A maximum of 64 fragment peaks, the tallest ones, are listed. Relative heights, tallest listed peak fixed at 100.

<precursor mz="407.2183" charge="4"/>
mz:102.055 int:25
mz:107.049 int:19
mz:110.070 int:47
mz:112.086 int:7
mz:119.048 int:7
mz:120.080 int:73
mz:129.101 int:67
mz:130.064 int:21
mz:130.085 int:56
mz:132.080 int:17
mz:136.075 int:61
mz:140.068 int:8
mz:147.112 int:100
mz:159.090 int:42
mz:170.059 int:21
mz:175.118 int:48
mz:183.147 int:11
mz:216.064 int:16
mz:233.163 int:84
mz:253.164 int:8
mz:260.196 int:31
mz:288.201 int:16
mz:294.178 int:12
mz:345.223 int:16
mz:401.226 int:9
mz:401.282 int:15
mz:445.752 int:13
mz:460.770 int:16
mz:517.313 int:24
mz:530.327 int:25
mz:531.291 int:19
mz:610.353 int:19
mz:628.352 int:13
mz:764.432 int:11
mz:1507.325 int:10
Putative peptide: NYEWLRPHEIIR
Est. probability: 0.99
Not ruled out: -
Chemical formula: C75H112N22O19
Theoretical neutral mass: 1624.8474 Da
Mass error: -2.0 ppm
Bond coverage: 8 of 11
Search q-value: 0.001
Precursor neutral mass: 1624.844 Da
Order not fixed by the main ion series: N1-E3, P7-H8
Fragment annotation:
m/z 175.12: y1
m/z 288.20: y2
m/z 401.28: y3
m/z 530.33: y4
m/z 764.43: y6
m/z 460.77: y7^2+
m/z 517.31: y8^2+
m/z 610.35: y9^2+
m/z 102.06: imm E
m/z 110.07: imm H
m/z 112.09: imm R-17
m/z 136.08: imm Y
m/z 159.09: imm W

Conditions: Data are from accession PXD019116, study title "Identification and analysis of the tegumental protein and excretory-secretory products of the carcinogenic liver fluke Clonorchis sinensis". The study covers Rattus norvegicus and Clonorchis sinensis. Experimental condition: time: adult stage. The proteins had been digested by trypsin. Acquired on LTQ Orbitrap Elite.